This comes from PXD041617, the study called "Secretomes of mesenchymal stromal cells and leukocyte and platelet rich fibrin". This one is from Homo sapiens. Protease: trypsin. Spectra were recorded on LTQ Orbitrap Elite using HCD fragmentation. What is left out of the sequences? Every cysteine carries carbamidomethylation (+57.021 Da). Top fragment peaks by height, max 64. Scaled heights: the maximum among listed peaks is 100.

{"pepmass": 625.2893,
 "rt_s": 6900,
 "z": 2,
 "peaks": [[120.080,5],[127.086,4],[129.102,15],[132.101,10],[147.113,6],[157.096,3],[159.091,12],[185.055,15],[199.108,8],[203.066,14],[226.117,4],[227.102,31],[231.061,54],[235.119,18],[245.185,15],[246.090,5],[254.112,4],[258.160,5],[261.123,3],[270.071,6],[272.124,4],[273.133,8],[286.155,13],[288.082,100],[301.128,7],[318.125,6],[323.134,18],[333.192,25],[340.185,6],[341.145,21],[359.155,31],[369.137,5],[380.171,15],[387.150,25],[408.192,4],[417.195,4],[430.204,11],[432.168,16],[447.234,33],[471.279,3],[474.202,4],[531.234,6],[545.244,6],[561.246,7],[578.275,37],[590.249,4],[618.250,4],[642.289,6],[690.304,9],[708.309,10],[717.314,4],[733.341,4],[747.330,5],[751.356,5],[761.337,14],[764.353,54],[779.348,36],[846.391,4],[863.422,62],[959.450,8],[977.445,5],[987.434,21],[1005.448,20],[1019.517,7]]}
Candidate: DDGVVWMNWK
Match confidence: secure
Could also be: n/a
PTMs: none; Chemical formula: C57H80N14O16S; Calculated monoisotopic mass: 1248.5597 Da; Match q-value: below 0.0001; Taxon: Homo sapiens; Precursor neutral mass: 1248.564 Da
Fragment annotation: 288.082 [b3] | 863.422 [y6] | 231.061 [b2] | 764.353 [y5] | 578.275 [y4] | 447.234 [y3] | 359.155 [a4] | 333.192 [y2] | 387.150 [b4] | 432.168 [int WMN] | 129.102 [y1-H2O] | 203.066 [a2] | 286.155 [int VW] | 159.091 [imm W] | 430.204 [y3-NH3] | 273.133 [int NW-CO] | 561.246 [y4-NH3] | 1019.517 [y8] | 301.128 [int NW] | 531.234 [int VWMN] | 318.125 [int WM] | 147.113 [y1] | 270.071 [b3-H2O] | 747.330 [y5-NH3] | 246.090 [int MN] | 258.160 [int VW-CO] | 369.137 [b4-H2O] | 272.124 [int DGV] | 618.250 [int WMNW] | 846.391 [y6-NH3] | 417.195 [int VWM] | 157.096 [int GV]